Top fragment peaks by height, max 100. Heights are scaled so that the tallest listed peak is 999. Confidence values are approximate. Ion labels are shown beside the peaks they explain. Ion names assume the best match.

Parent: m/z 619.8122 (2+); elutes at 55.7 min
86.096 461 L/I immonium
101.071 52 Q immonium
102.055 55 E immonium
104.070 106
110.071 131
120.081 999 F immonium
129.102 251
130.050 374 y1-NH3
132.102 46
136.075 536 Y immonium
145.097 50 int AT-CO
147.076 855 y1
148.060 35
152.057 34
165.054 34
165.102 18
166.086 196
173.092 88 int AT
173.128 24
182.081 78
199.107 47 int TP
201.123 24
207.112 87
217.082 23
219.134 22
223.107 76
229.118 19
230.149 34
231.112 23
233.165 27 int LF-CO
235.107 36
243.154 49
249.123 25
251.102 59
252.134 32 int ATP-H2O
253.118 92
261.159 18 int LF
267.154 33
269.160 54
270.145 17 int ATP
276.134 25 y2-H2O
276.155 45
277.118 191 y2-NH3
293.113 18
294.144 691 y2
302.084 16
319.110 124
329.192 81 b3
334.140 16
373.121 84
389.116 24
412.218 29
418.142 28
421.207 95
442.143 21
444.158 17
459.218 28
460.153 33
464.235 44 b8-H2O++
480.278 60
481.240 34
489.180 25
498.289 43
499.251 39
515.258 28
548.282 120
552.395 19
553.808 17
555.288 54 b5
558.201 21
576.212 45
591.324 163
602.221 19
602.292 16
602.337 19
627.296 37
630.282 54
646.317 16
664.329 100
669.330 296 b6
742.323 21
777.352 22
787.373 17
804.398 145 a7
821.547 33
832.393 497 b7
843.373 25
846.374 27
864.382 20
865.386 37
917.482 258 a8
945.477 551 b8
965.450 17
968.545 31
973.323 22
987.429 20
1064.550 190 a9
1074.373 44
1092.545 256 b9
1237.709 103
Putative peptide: RATPENYLFQ, 0.99
Elemental formula: C56H83N15O17 | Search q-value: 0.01 | Species: Homo sapiens | Order taken from the database: R1-T3, P4-E5

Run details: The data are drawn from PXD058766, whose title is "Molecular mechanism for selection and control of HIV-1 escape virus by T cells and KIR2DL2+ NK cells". Species listed for the study: Homo sapiens and Human immunodeficiency virus 1. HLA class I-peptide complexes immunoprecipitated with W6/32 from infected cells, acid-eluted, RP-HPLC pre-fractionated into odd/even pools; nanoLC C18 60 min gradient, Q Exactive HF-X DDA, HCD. Recorded for this sample: strain: CD4.221-C*12:02; material: B lymphoblastoid cells; treatment: HIV-1 NL4-3 infection; genotype: virus wild type; time: 3 days post infection; extract: HLA class I peptides (W6/32 immunoprecipitation); fraction: odd fraction pool. Protease: none.